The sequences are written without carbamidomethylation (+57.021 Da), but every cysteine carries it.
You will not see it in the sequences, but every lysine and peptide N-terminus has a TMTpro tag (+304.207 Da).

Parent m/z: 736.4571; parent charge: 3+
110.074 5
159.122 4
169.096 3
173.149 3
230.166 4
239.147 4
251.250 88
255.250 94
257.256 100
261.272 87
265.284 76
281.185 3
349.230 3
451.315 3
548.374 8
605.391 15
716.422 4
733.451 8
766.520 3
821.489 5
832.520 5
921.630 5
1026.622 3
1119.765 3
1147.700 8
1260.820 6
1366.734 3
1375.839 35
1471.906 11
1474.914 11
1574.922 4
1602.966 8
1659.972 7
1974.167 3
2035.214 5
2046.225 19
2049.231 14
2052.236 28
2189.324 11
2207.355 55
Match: IKAPELDVQGPK
Confidence in the match: 99%
Modified residues: only the fixed ones
Precursor error: -0.6 ppm
Bonds covered: 7 of 11
Neutral mass: 2206.349 Da
Order taken from the database: I1-A3, P4-L6
Fragment annotation: 2207.355 = prec; 1375.839 = b7; 605.391 = y3; 1474.914 = b8; 1602.966 = b9; 548.374 = y2; 733.451 = y4; 1659.972 = b10; 1260.820 = b6; 921.630 = b3; 832.520 = y5; 821.489 = b10-H2O 2+; 716.422 = y4-NH3; 451.315 = y1

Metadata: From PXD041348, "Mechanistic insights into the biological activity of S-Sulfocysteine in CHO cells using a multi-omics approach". Organism(s): Cricetulus griseus. Sample conditions: run type: fraction series; strain: CHO-K1 GS; material: cells; extract: tryptic peptides, high pH reversed-phase fraction; fraction: fraction 3. Protein digestion was performed with trypsin. Measurements were performed with timsTOF Pro as the instrument.